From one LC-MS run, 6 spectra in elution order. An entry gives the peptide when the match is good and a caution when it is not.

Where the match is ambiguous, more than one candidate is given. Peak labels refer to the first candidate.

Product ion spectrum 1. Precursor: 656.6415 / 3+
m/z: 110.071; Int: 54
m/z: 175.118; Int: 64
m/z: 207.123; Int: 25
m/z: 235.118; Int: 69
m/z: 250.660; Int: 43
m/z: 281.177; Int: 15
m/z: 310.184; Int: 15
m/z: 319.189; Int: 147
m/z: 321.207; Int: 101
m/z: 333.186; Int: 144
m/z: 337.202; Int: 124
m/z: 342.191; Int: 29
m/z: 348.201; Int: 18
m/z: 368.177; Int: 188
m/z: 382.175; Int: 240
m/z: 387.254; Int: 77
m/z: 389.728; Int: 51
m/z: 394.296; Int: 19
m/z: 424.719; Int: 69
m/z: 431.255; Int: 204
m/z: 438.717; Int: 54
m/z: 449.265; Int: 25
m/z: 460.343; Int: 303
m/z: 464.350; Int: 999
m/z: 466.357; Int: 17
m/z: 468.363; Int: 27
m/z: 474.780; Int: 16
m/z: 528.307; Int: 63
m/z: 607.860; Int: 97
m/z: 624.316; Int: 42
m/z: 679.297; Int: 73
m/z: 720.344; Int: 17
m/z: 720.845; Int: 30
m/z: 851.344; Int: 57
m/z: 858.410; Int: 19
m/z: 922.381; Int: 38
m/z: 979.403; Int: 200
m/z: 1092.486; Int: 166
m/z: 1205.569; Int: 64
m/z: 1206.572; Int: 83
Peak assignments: y1 = 175.12 | y6 = 679.30 | y8 = 851.34 | y9 = 922.38 | y10 = 979.40 | y11 = 1092.49 | y12 = 1205.57 | y14^2+ = 720.34 | b4^2+ = 382.18 | b5^2+ = 438.72 | b2-98 = 431.26 | b3-98 = 528.31 | b4-98^2+ = 333.19 | b5-18 = 858.41 | b5-98^2+ = 389.73 | b7-98^2+ = 474.78 | internal PHL = 348.20 | immonium H = 110.07 | y12 isotope = 1206.57
Proposed sequence: (tmtpro)-GS(ph)PHLLGAGDNSTSDR [95%]
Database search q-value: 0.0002

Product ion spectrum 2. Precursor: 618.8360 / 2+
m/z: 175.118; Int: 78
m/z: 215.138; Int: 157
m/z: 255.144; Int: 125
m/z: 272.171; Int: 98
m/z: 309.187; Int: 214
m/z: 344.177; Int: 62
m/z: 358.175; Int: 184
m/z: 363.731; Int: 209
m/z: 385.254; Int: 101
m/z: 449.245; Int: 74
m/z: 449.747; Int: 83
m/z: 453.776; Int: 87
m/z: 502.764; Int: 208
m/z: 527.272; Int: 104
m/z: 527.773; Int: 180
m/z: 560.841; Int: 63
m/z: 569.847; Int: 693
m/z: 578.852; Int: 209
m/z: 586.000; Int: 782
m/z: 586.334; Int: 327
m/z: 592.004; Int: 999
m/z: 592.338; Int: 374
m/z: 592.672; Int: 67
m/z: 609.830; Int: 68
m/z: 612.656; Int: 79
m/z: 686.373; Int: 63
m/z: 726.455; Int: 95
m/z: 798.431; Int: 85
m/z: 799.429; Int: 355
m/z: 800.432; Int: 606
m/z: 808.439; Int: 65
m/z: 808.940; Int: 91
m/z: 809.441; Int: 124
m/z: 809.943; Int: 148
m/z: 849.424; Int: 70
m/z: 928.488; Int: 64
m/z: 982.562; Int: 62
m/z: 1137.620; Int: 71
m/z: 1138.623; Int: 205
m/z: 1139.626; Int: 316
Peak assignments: y2 = 215.14 | b4-98 = 726.46 | b4-98^2+ = 363.73 | b6-18^2+ = 502.76 | parent-98^2+ = 569.85 | parent-18^2+ = 609.83
Proposed sequence: (tmtpro)-RVPS(ph)PTPV [50%] / something unlisted [50%]

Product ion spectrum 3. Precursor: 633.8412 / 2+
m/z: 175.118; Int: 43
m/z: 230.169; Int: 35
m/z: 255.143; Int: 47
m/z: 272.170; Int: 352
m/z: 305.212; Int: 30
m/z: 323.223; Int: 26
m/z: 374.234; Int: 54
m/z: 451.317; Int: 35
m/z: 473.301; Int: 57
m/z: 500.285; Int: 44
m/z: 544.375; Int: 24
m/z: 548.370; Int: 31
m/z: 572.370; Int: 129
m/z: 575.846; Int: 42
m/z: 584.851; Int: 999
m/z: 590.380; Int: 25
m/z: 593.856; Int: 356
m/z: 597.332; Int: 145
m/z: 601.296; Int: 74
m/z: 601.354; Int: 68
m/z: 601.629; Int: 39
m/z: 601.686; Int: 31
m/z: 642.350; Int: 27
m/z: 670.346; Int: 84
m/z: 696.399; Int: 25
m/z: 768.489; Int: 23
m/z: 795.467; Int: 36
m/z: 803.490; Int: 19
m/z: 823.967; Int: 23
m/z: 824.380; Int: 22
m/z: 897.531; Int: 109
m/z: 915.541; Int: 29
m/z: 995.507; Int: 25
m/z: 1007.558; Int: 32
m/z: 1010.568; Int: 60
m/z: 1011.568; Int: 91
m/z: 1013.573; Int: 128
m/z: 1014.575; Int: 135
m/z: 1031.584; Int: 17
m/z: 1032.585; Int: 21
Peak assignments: y1 = 175.12 | y2 = 272.17 | y4 = 500.29 | y5 = 597.33 | y6 = 696.40 | y7 = 795.47 | b3 = 670.35 | b6 = 995.51 | y2-17 = 255.14 | b2-98 = 473.30 | b3-98 = 572.37 | b5-98 = 768.49 | b6-98 = 897.53 | a3 = 642.35 | parent-98^2+ = 584.85 | intact tag = 305.21
Proposed sequence: (tmtpro)-S(ph)VVPVEPR [99%]
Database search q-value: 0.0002

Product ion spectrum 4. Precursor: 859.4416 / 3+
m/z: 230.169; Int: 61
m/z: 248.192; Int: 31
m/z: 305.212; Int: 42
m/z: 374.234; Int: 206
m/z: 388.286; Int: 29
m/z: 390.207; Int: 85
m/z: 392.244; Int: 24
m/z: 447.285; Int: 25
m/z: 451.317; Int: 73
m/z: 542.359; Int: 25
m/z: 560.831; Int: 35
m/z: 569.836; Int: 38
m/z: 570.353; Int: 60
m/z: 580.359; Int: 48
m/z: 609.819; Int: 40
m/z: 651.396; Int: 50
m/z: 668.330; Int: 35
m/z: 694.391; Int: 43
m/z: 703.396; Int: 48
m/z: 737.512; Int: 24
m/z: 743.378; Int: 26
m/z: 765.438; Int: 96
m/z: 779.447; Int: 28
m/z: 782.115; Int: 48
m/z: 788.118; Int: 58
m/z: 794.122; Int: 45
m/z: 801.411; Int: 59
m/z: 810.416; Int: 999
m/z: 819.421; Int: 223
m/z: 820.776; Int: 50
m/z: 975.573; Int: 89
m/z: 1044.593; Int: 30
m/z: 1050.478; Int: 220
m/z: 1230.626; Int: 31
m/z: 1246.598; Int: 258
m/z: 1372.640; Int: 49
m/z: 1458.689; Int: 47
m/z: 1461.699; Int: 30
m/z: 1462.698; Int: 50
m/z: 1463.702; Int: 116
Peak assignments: y1 = 451.32 | y2 = 580.36 | y3 = 651.40 | y4 = 765.44 | y6 = 975.57 | b1 = 737.51 | y7-98 = 1044.59 | b3-98^2+ = 447.29 | b6-98^2+ = 569.84 | b6-18^2+ = 609.82 | intact tag = 305.21
Proposed sequence: (tmtpro)-K(tmtpro)SS(ph)TGSPTS(ph)PINAEK(tmtpro) [25%] / (tmtpro)-K(tmtpro)SSTGS(ph)PTS(ph)PINAEK(tmtpro) [15%] / (tmtpro)-K(tmtpro)S(ph)STGSPTS(ph)PINAEK(tmtpro) [15%] / (tmtpro)-K(tmtpro)SS(ph)TGS(ph)PTSPINAEK(tmtpro) [15%] / something unlisted [30%]

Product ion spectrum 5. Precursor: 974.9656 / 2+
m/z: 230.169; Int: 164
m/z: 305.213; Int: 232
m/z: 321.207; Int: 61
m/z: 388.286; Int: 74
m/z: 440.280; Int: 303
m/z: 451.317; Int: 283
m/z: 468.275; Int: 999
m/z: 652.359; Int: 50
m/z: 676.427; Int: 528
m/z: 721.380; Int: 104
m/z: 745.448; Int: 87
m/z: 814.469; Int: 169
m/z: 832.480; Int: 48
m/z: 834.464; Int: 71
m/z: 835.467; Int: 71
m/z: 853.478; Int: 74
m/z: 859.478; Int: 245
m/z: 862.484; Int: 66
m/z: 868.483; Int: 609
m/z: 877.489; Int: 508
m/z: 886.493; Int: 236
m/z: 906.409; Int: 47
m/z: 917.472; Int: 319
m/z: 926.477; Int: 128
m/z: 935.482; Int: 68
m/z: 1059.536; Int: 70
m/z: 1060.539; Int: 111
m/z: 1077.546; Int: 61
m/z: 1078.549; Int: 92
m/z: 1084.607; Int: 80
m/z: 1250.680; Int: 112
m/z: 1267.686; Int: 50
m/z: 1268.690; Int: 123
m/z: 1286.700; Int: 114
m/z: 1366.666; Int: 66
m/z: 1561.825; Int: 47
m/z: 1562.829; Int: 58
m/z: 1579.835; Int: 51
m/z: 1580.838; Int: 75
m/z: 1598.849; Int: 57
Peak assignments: y1 = 451.32 | y3 = 676.43 | b1 = 468.28 | b3 = 652.36 | y4-98 = 745.45 | y5-98 = 832.48 | b4-98 = 721.38 | b5-98 = 834.46 | a1 = 440.28 | intact tag = 305.21 | b5-98 isotope = 835.47
Proposed sequence: (tmtpro)-YPSS(ph)ISSS(ph)PQK(tmtpro) [65%] / (tmtpro)-YPSSIS(ph)SS(ph)PQK(tmtpro) [20%] / something unlisted [15%]

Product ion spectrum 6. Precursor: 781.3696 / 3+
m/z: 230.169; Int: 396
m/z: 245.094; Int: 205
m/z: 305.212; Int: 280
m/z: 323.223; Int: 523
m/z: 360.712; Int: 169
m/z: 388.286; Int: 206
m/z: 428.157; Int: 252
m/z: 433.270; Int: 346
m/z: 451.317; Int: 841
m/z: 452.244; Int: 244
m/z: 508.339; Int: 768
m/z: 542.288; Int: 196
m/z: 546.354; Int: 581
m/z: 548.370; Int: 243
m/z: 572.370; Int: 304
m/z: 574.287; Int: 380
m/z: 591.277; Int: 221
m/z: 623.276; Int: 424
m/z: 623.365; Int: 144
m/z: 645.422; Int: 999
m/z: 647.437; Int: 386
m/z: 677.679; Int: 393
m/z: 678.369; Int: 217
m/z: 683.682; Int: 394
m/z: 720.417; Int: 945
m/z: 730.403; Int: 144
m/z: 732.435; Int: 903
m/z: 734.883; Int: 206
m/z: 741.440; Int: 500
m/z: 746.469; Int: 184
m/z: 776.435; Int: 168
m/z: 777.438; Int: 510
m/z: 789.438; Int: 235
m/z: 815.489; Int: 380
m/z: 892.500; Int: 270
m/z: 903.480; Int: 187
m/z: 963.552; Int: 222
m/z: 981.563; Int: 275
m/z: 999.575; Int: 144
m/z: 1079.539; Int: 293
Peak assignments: y1 = 451.32 | y2 = 508.34 | y3 = 623.37 | y4 = 720.42 | y4^2+ = 360.71 | y8^2+ = 623.28 | b1 = 433.27 | b2 = 546.35 | b3 = 645.42 | b4 = 746.47 | y5-98 = 789.44 | y6-98 = 903.48 | y6-98^2+ = 452.24 | y8-98^2+ = 574.29 | y8-64^2+ = 591.28 | b5-98 = 815.49 | b7-98 = 999.58 | b7-18 = 1079.54 | internal PM(ox) = 245.09 | intact tag = 305.21
Proposed sequence: (tmtpro)-QLVTS(ph)PSPM(ox)NS(ph)PDGK(tmtpro) [95%]
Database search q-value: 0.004

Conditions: Sample details: fraction: 5. Proteolysis was carried out with trypsin. Dissociation method: HCD.